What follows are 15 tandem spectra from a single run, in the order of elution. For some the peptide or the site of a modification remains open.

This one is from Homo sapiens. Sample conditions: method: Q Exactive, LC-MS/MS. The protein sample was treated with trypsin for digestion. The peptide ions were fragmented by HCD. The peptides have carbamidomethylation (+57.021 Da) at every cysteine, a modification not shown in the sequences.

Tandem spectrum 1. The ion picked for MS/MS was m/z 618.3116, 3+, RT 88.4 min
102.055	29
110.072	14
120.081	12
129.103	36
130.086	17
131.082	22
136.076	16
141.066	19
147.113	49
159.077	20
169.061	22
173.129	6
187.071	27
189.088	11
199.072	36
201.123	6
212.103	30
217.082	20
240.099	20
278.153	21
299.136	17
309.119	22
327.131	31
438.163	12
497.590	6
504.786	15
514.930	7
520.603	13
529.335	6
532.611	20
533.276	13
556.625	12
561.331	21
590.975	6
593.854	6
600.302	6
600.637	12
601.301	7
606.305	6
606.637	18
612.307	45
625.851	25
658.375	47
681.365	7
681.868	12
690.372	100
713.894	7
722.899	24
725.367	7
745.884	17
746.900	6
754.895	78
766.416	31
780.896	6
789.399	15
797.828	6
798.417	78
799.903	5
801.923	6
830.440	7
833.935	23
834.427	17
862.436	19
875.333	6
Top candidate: EGASEEEIRLSKM(ox)VMK
Probability correct: 98%
Lower-ranked matches: nothing close
Formula: C76H133N21O28S2
Calculated monoisotopic mass: 1851.9070 Da
Precursor mass error: +3.2 ppm
From protein: Liver carboxylesterase 1 (CES1, P23141)
Fragment assignments:
690.37  y11++
798.42  y13++
754.90  y12++
147.11  y1
658.38  y11-CH4SO++
612.31  p-H2O+++
199.07  SE-H2O internal
129.10  y1-H2O
327.13  b4-H2O
102.06  a1
187.07  b2
625.85  y10++
722.90  y12-CH4SO++
833.94  y14++
169.06  b2-H2O
561.33  y9++
278.15  y2
217.08  SE internal
240.10  b3-H2O
159.08  a2
532.61  y13+++
862.44  y15++
130.09  y1-NH3
745.88  y12-H2O++
504.79  y8++
789.40  y13-H2O++
189.09  SE-CO internal
830.44  y15-CH4SO++
681.37  y11-H2O++
201.12  LS internal
593.85  y10-CH4SO++
173.13  LS-CO internal

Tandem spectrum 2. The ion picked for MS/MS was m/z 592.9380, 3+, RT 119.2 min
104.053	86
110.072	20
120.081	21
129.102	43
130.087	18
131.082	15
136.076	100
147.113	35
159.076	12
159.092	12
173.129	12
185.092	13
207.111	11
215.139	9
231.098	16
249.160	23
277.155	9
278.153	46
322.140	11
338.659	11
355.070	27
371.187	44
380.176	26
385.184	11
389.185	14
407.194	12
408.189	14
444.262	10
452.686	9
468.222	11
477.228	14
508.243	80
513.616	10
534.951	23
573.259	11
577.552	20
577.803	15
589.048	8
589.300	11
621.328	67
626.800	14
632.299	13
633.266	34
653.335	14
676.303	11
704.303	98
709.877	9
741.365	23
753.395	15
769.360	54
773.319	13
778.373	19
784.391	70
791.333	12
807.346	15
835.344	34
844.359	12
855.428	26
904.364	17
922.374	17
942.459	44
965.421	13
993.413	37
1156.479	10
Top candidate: MSREEAMSAYITEMK
Probability correct: 99%
Lower-ranked matches: nothing close
Formula: C73H121N19O26S3
Calculated monoisotopic mass: 1775.7892 Da
Precursor mass error: +1.7 ppm
From protein: Acyl-CoA-binding domain-containing protein 4 (ACBD4, Q8NC06)
Fragment assignments:
136.08  imm(Y)
704.30  b6
104.05  imm(M)
508.24  y4
784.39  y6
621.33  y5
278.15  y2
942.46  y8
129.10  y1-H2O
993.41  b9
147.11  y1
633.27  b5
835.34  b7
855.43  y7
249.16  YI-CO internal
130.09  y1-NH3
904.36  b8-H2O
922.37  b8
231.10  TE internal
131.08  SA-CO internal
807.35  a7
389.19  y3-H2O
965.42  a9
407.19  y3
159.08  SA internal
322.14  SAY internal
1156.48  b10
277.16  YI internal
452.69  b8-H2O++
215.14  IT internal

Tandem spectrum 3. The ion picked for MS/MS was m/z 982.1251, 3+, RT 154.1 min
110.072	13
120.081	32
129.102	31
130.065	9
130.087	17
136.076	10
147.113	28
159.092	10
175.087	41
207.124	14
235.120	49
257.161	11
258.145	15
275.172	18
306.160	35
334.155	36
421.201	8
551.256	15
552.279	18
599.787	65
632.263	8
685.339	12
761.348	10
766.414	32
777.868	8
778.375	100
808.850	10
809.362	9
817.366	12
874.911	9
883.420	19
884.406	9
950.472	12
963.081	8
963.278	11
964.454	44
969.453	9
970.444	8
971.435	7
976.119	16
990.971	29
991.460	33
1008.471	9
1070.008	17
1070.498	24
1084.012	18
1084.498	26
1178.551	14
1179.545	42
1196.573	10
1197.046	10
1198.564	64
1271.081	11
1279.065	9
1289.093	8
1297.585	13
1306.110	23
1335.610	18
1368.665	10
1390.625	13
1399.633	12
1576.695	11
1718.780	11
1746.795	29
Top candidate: FWANFARN(deam)GNPNGEGLPHWPEYNQK
Probability correct: 85%
Lower-ranked matches: FWAN(deam)FARNGNPNGEGLPHWPEYNQK [10%]
The fragments leave the site open.
Formula: C135H182N38O38
Calculated monoisotopic mass: 2943.3477 Da
Precursor mass error: +2.0 ppm
From protein: Liver carboxylesterase 1 (CES1, P23141)
Fragment assignments (best match):
778.38  y6
599.79  y9++
1198.56  y9
235.12  PH internal
964.45  y7
1179.55  b10
334.16  b2
306.16  a2
120.08  imm(F)
129.10  y1-H2O
990.97  b18++
1746.80  b16
147.11  y1
1084.50  y8-NH3
1306.11  y23++
883.42  y15++
1335.61  b23++
1084.01  b19++
275.17  y2
552.28  y4
130.09  y1-NH3
976.12  p-H2O+++
551.26  y8++
258.15  y2-NH3
207.12  PH-CO internal
1297.59  y23-NH3++
1390.63  b12
110.07  imm(H)
817.37  b15++
1399.63  b24++
257.16  y2-H2O
1576.70  b14
1197.05  b21++
136.08  imm(Y)
808.85  b15-NH3++
159.09  imm(W)
761.35  y6-NH3
1368.67  y11
1008.47  b8
874.91  y15-NH3++
421.20  PHW internal
777.87  y13++

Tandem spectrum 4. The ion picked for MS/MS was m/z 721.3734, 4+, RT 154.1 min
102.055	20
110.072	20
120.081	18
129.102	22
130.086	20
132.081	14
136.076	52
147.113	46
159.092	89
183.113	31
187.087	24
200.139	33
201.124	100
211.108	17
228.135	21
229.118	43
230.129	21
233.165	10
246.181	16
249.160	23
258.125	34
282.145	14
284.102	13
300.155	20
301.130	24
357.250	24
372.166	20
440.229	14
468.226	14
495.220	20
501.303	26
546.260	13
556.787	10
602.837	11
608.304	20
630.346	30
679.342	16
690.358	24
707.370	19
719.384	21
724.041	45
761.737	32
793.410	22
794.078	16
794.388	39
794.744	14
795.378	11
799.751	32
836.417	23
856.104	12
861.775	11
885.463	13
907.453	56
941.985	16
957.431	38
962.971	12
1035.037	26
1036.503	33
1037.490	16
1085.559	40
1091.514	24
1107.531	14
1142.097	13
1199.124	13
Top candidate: EVAWNLTSVDLVRASEAHCHYVVVK
Probability correct: 90%
Lower-ranked matches: nothing close
Formula: C128H200N36O38S
Calculated monoisotopic mass: 2881.4545 Da
Precursor mass error: +3.5 ppm
From protein: Peroxisomal acyl-coenzyme A oxidase 1 (ACOX1, Q15067)
Fragment assignments:
201.12  a2
159.09  imm(W)
136.08  imm(Y)
147.11  y1
724.04  y19+++
229.12  b2
1085.56  y19++
258.13  AW internal
200.14  NL-CO internal
761.74  y20+++
799.75  y21+++
1035.04  y18++
301.13  WN internal
690.36  y18+++
129.10  y1-H2O
228.14  NL internal
230.13  AW-CO internal
110.07  imm(H)
102.06  a1
130.09  y1-NH3
300.16  b3
372.17  AWN internal
211.11  b2-H2O
246.18  y2
941.99  y16++
468.23  b4-H2O
282.15  b3-H2O
1199.12  y21++
1142.10  y20++
885.46  y23+++
861.78  y22+++
556.79  y9++

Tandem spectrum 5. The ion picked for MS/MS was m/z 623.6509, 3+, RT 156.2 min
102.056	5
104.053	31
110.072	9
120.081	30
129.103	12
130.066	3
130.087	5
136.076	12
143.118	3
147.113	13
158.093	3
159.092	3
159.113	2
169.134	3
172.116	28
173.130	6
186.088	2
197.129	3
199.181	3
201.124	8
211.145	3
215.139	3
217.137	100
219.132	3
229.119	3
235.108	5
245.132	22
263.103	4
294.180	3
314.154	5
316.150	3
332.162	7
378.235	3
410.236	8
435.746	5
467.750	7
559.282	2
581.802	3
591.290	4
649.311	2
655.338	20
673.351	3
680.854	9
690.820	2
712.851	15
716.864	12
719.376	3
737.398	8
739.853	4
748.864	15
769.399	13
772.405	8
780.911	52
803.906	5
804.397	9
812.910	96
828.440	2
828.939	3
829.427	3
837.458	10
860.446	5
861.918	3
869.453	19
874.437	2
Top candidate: MLSLDFLDDVRRM(ox)NK
Probability correct: 99%
Lower-ranked matches: nothing close
Formula: C79H133N23O25S2
Calculated monoisotopic mass: 1867.9284 Da
Precursor mass error: +1.3 ppm
From protein: Signal peptidase complex catalytic subunit SEC11A (SEC11A, P67812)
Fragment assignments:
217.14  a2
812.91  y13++
780.91  y13-CH4SO++
104.05  imm(M)
120.08  imm(F)
245.13  b2
655.34  y10++
869.45  y14++
712.85  y11++
147.11  y1
769.40  y12++
129.10  y1-H2O
837.46  y14-CH4SO++
804.40  y13-NH3++
680.85  y11-CH4SO++
410.24  y6++
737.40  y12-CH4SO++
201.12  LS internal
467.75  y7++
332.16  b3
173.13  LS-CO internal
803.91  y13-H2O++
130.09  y1-NH3
235.11  DF-CO internal
860.45  y14-H2O++
314.15  b3-H2O
435.75  y7-CH4SO++
263.10  DF internal
316.15  SLD internal
229.12  LD internal
378.24  y6-CH4SO++
861.92  b14++
581.80  y9++

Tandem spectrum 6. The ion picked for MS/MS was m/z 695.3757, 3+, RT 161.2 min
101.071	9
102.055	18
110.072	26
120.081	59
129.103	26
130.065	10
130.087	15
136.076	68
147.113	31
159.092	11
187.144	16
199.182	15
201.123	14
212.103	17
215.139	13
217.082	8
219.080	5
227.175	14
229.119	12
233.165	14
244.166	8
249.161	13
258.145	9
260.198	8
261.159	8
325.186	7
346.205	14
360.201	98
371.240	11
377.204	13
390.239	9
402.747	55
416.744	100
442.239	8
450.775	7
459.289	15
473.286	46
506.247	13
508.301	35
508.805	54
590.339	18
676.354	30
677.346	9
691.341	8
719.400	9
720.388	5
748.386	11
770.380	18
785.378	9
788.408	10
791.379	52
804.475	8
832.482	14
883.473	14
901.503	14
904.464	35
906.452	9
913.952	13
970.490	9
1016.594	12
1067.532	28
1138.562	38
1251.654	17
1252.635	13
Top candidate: TLRHPNILAYIDGLETEK selected as M+1
Probability correct: 90%
Lower-ranked matches: nothing close
Formula: C93H151N25O29
Calculated monoisotopic mass: 2082.1110 Da
From protein: N-terminal kinase-like protein (SCYL1, Q96KG9)
Fragment assignments:
416.74  b7++
360.20  b6++
136.08  imm(Y)
508.81  b9++
791.38  y7
473.29  b8++
1138.56  y10
508.30  b4
904.46  y8
147.11  y1
676.35  y6
1067.53  y9
129.10  y1-H2O
110.07  imm(H)
590.34  b10++
102.06  imm(E)
212.10  PN internal
1251.65  y11
187.14  a2
130.09  y1-NH3
199.18  IL-CO internal
832.48  b7
227.18  IL internal
201.12  ID-CO internal
377.20  y3
215.14  b2
506.25  y4
1016.59  b9
229.12  ID internal
371.24  b3
258.15  y2-H2O
719.40  b6
325.19  PNI internal

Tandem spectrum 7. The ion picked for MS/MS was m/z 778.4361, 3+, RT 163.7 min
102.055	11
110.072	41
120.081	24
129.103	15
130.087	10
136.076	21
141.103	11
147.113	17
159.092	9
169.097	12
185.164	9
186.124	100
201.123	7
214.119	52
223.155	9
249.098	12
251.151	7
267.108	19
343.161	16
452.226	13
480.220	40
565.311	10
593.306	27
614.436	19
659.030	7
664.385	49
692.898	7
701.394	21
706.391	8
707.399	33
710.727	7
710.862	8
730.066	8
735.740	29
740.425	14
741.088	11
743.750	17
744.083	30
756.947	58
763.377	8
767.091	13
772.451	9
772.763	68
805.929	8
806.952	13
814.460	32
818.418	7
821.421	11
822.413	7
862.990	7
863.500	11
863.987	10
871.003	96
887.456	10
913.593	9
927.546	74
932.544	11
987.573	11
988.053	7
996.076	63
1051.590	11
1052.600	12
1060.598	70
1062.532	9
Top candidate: NVEHIIDSLRNEGIEVRLVK
Probability correct: 90%
Lower-ranked matches: nothing close
Formula: C101H173N31O32
Calculated monoisotopic mass: 2332.2863 Da
Precursor mass error: +0.1 ppm
From protein: NAD kinase 2, mitochondrial (NADK2, Q4G0N4)
Fragment assignments:
186.12  a2
871.00  y15++
927.55  y16++
1060.60  y18++
772.76  p-NH3+++
996.08  y17++
756.95  y13++
214.12  b2
664.39  y17+++
110.07  imm(H)
480.22  b4
707.40  y18+++
814.46  y14++
593.31  b5
267.11  EH internal
614.44  y5
147.11  y1
343.16  b3
129.10  y1-H2O
740.43  y19+++
452.23  a4
249.10  EH-H2O internal
821.42  b7
1051.59  y18-H2O++
102.06  imm(E)
565.31  a5
130.09  y1-NH3
223.16  HI-CO internal
706.39  b6
710.86  b12++
201.12  SL internal
251.15  HI internal

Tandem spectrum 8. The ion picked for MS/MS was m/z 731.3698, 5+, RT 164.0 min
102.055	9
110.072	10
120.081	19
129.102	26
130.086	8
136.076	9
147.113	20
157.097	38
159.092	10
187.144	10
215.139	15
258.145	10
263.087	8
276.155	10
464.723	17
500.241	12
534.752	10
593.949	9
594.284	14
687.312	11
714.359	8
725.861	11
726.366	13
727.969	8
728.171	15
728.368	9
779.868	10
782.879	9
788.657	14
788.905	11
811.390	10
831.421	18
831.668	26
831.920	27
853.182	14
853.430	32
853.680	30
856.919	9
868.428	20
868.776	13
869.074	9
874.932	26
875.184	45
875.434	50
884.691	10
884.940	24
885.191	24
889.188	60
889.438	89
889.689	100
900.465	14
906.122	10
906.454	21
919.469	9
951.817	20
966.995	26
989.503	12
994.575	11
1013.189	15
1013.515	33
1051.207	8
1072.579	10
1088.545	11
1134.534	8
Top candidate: VGSSGDIALHINPRMGN(deam)GTVVRNSLLNGSWGSEEK
Probability correct: 75%
Lower-ranked matches: VGSSGDIALHIN(deam)PRMGNGTVVRNSLLNGSWGSEEK [15%]
The fragments leave the site open.
From protein: Galectin-4 (LGALS4, P56470)
Fragment assignments (best match):
889.44  b18++
157.10  b2
1013.52  y28+++ 13C
129.10  a2
967.00  y18++
906.45  y25+++ 13C
147.11  y1
868.43  y24+++
951.82  y26+++
1013.19  y28+++
728.17  p-NH3^5 13C
989.50  b20++
110.07  imm(H)
276.16  y2
258.15  y2-H2O
906.12  y25+++
159.09  imm(W)
919.47  b10-H2O
728.37  p-NH3^5 13C2
102.06  imm(E)
130.09  y1-NH3
727.97  p-NH3^5

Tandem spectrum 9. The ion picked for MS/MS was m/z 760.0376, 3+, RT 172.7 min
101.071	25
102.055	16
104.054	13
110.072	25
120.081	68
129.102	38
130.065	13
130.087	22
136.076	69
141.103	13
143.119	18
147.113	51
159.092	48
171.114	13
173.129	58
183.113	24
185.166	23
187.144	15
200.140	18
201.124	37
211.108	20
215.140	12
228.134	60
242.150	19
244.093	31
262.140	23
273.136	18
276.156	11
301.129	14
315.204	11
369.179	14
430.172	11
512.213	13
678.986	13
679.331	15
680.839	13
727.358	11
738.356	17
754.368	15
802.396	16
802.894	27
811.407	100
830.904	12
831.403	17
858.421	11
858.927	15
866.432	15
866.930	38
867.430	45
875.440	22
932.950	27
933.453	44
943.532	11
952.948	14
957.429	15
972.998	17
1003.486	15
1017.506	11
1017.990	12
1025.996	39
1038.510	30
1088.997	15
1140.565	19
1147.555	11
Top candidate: INWDQPAEAIHNWIRGN(deam)DK
Probability correct: 50%
Lower-ranked matches: INWDQPAEAIHN(deam)WIRGNDK [45%]
The fragments leave the site open.
From protein: Cytosolic 10-formyltetrahydrofolate dehydrogenase (ALDH1L1, O75891)
Fragment assignments (best match):
811.41  y14++
228.13  b2
147.11  y1
159.09  imm(W)
867.43  y15-NH3++ 13C
933.45  y16++ 13C
1026.00  y17++
129.10  y1-H2O
866.93  y15-NH3++
244.09  DQ internal
932.95  y16++
802.89  y14-NH3++
110.07  imm(H)
101.07  imm(Q)
262.14  y2
130.09  y1-NH3
875.44  y15++
211.11  b2-NH3
1140.57  y9
273.14  NW-CO internal
200.14  a2
802.40  y14-H2O++
102.06  imm(E)
866.43  y15-H2O++
754.37  p-NH3+++
1003.49  y8
369.18  PAEA internal
301.13  NW internal
512.21  b4-NH3
727.36  y12++
430.17  WDQ internal

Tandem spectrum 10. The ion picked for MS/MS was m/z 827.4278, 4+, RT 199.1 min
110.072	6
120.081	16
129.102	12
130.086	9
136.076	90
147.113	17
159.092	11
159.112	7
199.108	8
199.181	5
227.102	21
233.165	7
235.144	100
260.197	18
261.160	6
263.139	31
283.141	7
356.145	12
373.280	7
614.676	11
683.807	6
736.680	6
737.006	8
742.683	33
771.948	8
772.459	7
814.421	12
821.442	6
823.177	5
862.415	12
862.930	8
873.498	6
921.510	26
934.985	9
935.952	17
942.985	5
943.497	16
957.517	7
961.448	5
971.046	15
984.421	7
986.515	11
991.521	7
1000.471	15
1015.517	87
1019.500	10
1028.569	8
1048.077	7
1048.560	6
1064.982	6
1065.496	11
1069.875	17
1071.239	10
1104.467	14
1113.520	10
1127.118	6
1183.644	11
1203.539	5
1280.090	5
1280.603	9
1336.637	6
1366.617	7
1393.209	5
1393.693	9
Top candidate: VYSEDETSRALDVPSDITARDVCQLLILK
Probability correct: 90%
Lower-ranked matches: nothing close
Formula: C142H236N38O50S
Calculated monoisotopic mass: 3305.6813 Da
Precursor mass error: +0.2 ppm
From protein: Growth factor receptor-bound protein 14 (GRB14, Q14449)
Fragment assignments:
235.14  a2
136.08  imm(Y)
1015.52  y27+++
263.14  b2
921.51  y16++
260.20  y2
1069.88  y28+++
147.11  y1
943.50  y25+++
971.05  y17++
129.10  y1-H2O
986.52  y26+++
614.68  y16+++
130.09  y1-NH3
1028.57  y18++
771.95  y13++
1366.62  b12
373.28  y3
683.81  b12++
823.18  p-NH3++++

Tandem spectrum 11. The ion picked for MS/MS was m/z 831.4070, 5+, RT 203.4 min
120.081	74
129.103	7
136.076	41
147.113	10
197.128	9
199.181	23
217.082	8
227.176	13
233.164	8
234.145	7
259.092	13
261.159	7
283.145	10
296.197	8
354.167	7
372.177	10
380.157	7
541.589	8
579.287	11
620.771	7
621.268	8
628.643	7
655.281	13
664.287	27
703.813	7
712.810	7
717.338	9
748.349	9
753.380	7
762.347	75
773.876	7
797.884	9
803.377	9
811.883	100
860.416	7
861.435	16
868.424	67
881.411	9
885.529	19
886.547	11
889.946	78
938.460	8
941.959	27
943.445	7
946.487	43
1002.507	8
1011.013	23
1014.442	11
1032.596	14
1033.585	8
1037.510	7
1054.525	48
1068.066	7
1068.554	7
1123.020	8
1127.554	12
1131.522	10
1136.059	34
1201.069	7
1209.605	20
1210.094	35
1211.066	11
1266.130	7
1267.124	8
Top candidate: GDHRYPSSNPESPVVIFYSEIGSEEFSNFHRQLISK
Probability correct: 90%
Lower-ranked matches: nothing close
Formula: C186H274N50O59
Calculated monoisotopic mass: 4151.9977 Da
Precursor mass error: +0.2 ppm
From protein: UDP-glucose:glycoprotein glucosyltransferase 1 (UGGT1, Q9NYU2)
Fragment assignments:
811.88  b15++
889.95  y15++
762.35  b14++
120.08  imm(F)
868.42  b16++
1054.53  y18++
946.49  y16++
136.08  imm(Y)
1136.06  y19++
664.29  b12++
941.96  b17++
1011.01  y17++
199.18  LI-CO internal
861.44  y14++
655.28  b12-H2O++
259.09  EE internal
227.18  LI internal
1127.55  y19-NH3++
1014.44  b9
579.29  b16+++
147.11  y1
1131.52  b20++
197.13  PV internal
803.38  b15-NH3++
233.16  IF-CO internal
541.59  b15+++
1123.02  b20-NH3++
217.08  ES internal
621.27  b11++ 13C
296.20  PVV internal
234.15  y2
129.10  y1-H2O
1266.13  y21++
712.81  b13++
1201.07  y20-NH3++
620.77  b11++
261.16  IF internal
703.81  b13-H2O++

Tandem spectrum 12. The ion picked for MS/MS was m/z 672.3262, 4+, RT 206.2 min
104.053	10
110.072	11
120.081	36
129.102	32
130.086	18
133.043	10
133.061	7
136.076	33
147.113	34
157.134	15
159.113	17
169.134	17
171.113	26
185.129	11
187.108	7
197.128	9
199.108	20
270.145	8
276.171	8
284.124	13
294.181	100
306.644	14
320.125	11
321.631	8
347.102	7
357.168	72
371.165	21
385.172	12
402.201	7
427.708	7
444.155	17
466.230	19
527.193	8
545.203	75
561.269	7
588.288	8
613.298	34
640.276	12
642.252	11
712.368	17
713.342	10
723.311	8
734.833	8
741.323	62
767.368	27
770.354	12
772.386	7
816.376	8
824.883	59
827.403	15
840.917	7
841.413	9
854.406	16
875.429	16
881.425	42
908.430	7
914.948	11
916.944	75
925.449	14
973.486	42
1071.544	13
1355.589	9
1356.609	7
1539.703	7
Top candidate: TPADCPVIAIDSFRHMYVFGDFK
Probability correct: 55%
Lower-ranked matches: PTADCPVIAIDSFRHMYVFGDFK [45%]
These differ by one swap of neighbours.
Fragment assignments (best match):
294.18  y2
545.20  b5
916.94  y15++
741.32  b7
824.88  y13++
973.49  y16++
881.43  y14++
120.08  imm(F)
613.30  y5
147.11  y1
136.08  imm(Y)
129.10  y1-H2O
767.37  y12++
171.11  a2
199.11  b2
466.23  y4
130.09  y1-NH3
444.16  PADC internal
169.13  PV-CO internal
712.37  y6
875.43  y7
854.41  b8
157.13  IA-CO internal
925.45  b9
1071.54  y18++
284.12  PAD internal
640.28  PADCPV internal
385.17  b4
642.25  b6
320.13  FGD internal
185.13  IA internal
110.07  imm(H)
133.04  imm(C(cam))
104.05  imm(M)
197.13  PV internal
841.41  b15++ 13C
270.15  b3
527.19  b5-H2O
276.17  y2-H2O
723.31  b7-H2O
816.38  y13-NH3++
347.10  ADC internal
772.39  b14++
840.92  b15++
908.43  y15-NH3++

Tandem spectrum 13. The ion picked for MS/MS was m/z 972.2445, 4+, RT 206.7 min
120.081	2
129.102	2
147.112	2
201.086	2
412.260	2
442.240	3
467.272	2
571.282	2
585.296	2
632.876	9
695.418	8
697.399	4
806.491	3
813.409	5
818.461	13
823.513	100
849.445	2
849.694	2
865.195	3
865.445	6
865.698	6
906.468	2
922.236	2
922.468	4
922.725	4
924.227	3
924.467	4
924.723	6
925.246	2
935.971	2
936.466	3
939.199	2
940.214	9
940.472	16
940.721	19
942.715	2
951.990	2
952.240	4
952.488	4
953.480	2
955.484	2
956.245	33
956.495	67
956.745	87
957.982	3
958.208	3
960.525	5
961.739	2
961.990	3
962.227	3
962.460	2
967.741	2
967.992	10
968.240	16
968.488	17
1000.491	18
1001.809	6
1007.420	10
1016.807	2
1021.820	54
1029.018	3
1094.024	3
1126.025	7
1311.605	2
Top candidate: AELDRFCDAM(ox)ISIRQEIADIEEGRIDPRVNPLK
Probability correct: 90%
Lower-ranked matches: nothing close
Formula: C165H273N49O55S2
Calculated monoisotopic mass: 3884.9513 Da
Precursor mass error: -0.6 ppm
From protein: Glycine dehydrogenase (decarboxylating), mitochondrial (GLDC, P23378)
Fragment assignments:
823.51  y7
956.75  p-CH4SO++++ 13C2
956.50  p-CH4SO++++ 13C
1021.82  b26+++
956.25  p-CH4SO++++
968.49  p-NH3++++ 13C2
968.24  p-NH3++++ 13C
818.46  y14++
967.99  p-NH3++++
1007.42  b8
632.88  y11++
1126.03  b19++
697.40  y12++
442.24  GRID internal
806.49  y7-NH3
412.26  y7++
967.74  p-H2O++++
201.09  b2
147.11  y1
467.27  PRVN internal
129.10  y1-H2O
120.08  imm(F)
585.30  b5
1311.61  b22++

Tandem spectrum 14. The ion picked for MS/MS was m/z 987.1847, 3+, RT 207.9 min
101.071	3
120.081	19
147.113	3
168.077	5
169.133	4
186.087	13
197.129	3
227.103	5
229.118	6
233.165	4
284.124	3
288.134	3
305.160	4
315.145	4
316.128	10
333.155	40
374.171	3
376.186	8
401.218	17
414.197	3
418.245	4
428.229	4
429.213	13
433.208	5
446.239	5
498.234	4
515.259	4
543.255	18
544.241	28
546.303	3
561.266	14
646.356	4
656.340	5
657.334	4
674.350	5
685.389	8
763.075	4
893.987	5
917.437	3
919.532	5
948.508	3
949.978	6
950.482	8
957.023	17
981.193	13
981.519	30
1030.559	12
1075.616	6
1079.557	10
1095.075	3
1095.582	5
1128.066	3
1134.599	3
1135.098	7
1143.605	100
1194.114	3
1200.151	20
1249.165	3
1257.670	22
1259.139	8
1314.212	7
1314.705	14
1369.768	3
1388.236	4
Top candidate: QGFIDLPEFPFGLEPRVATRWDIQK
Probability correct: 90%
Lower-ranked matches: nothing close
Formula: C139H207N35O37
Calculated monoisotopic mass: 2958.5392 Da
Precursor mass error: -2.3 ppm
From protein: Betaine--homocysteine S-methyltransferase 1 (BHMT, Q93088)
Fragment assignments:
1143.61  y19++
333.16  b3
981.52  p-NH3+++
544.24  b5-NH3
1257.67  y21++
1200.15  y20++
120.08  imm(F)
543.26  b5-H2O
957.02  y16++
1314.71  y22++ 13C
561.27  b5
429.21  b4-NH3
186.09  b2
1030.56  y17++
316.13  b3-NH3
685.39  y11++
376.19  FID internal
1314.21  y22++
1135.10  y19-NH3++
229.12  ID internal
168.08  b2-H2O
433.21  GFID internal
656.34  b6-H2O
227.10  PE internal
446.24  b4
1095.58  y18++ 13C
674.35  b6
315.15  b3-H2O
428.23  b4-H2O
305.16  a3
418.25  a4
646.36  a6
1369.77  y11
1095.08  y18++
374.17  PEF internal
101.07  a1
1134.60  y19-H2O++
147.11  y1
948.51  y16-NH3++

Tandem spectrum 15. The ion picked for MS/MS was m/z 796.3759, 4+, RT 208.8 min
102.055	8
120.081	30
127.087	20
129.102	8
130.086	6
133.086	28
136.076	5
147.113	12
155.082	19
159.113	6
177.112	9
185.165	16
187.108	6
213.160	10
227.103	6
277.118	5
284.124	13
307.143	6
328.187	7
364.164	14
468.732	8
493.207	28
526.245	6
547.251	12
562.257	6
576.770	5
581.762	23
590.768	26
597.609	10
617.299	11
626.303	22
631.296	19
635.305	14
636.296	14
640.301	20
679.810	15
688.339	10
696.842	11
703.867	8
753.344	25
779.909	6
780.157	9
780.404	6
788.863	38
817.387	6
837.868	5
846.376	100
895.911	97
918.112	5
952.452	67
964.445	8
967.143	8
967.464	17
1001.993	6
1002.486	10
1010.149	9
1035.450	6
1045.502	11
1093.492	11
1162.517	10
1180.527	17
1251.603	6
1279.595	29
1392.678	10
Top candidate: GPEFTREFESVLVDAFSHVAREADEGCK
Probability correct: 99%
Lower-ranked matches: nothing close
Formula: C138H208N38O47S
Calculated monoisotopic mass: 3181.4775 Da
Precursor mass error: -0.9 ppm
From protein: Regulation of nuclear pre-mRNA domain-containing protein 1B (RPRD1B, Q9NQG5)
Fragment assignments:
846.38  y15++
895.91  y16++
952.45  y17++
788.86  y14++
120.08  imm(F)
1279.60  b11
493.21  y4
590.77  b10++
753.34  y13++
581.76  b10-H2O++
640.30  b11++
127.09  a2
631.30  b11-H2O++
155.08  b2
1180.53  b10
185.17  VL-CO internal
679.81  y12++
635.31  y17+++
636.30  y11++
364.16  y3
284.12  b3
147.11  y1
547.25  b9++
1093.49  b9
696.84  b12++
1045.50  y19++
1162.52  b10-H2O
1392.68  b12
597.61  y16+++
688.34  b6
213.16  VL internal
1010.15  y26+++
102.06  imm(E)
129.10  y1-H2O
964.45  b8
328.19  LVD internal
187.11  SV internal
307.14  y2
1035.45  y9
159.11  SV-CO internal
817.39  b7
526.25  y14+++
227.10  PE internal
1251.60  a11
1001.99  y18++
130.09  y1-NH3
277.12  EF internal
918.11  y24+++
837.87  y15-NH3++